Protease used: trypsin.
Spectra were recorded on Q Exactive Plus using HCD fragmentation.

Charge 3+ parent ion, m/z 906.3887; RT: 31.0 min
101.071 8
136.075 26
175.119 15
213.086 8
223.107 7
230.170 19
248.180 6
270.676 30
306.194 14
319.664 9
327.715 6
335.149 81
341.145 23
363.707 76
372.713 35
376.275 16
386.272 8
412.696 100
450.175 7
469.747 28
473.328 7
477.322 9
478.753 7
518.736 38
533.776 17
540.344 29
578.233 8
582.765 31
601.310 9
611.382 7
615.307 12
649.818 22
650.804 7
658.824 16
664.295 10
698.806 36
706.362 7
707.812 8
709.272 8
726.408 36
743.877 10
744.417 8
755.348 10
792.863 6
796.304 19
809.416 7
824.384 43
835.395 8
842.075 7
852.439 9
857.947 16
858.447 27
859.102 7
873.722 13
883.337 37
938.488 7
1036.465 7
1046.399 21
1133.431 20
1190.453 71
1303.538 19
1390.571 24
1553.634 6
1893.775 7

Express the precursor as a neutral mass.
Subtract 1.00728 from the m/z and multiply the result by 3: 2716.144 Da.

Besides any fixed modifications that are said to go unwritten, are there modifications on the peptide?
Yes, the peptide has a TMT 6/10/11-plex tag on the N-terminus, phosphorylation on T3 and carbamidomethylation on C20.

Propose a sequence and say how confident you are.
#1 (+229.16)-RAT(+79.97)ADPDQYSLGSYSSMQDC(+57.02)R, probability 99%

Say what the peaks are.
101.071,Q immonium
136.075,Y immonium
175.119,y1
213.086,internal DP
230.170,cleaved tag
270.676,b3-H3PO4^2
306.194,b4-H3PO4^2
319.664,b3^2
335.149,y2
341.145,internal PDQ
363.707,b5-H3PO4^2
386.272,b1
412.696,b5^2
450.175,y3
469.747,b7-H3PO4^2
518.736,b7^2
533.776,b8-H3PO4^2
540.344,b3-H3PO4
578.233,y4
582.765,b8^2
611.382,b4-H3PO4
615.307,b9-H3PO4^2
658.824,b10-H3PO4^2
664.295,b9^2
698.806,b10-H2O^2
707.812,b10^2
709.272,y5
726.408,b5-H3PO4
743.877,b12-H3PO4^2
755.348,b11-H2O^2
792.863,b12^2
796.304,y6
824.384,b5
873.722,parent-H3PO4^3
883.337,y7
938.488,b7-H3PO4
1036.465,b7
1046.399,y8
1133.431,y9
1190.453,y10
1303.538,y11
1390.571,y12
1553.634,y13
1893.775,y16

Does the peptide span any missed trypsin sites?
1, located after R1.

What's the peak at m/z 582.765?
The ion b8^2 accounts for m/z 582.765: the first 8 residues (RATADPDQ), charge 2+.

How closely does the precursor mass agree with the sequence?
Error -0.7 ppm vs. calculated m/z 906.3893.